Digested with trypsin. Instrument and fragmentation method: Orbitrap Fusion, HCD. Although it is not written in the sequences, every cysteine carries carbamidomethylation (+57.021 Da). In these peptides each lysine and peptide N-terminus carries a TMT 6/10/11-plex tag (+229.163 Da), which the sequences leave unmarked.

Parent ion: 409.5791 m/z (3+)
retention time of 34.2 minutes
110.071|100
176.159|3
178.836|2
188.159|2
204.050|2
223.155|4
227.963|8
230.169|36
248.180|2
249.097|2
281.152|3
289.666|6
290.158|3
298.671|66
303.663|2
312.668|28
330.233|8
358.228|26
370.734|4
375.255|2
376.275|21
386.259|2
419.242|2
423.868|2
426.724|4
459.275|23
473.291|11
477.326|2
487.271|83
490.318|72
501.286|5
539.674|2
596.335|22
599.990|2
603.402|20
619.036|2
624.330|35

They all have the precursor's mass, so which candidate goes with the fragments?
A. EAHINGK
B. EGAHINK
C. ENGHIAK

EGAHINK (B).

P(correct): 95%
Matched peaks:
110.071  imm. H
230.169  intact tag
303.663  b4-H2O^2
312.668  b4^2
370.734  y4^2
376.275  y1
459.275  a3
473.291  y2-NH3
487.271  b3
490.318  y2
596.335  a4
603.402  y3
624.330  b4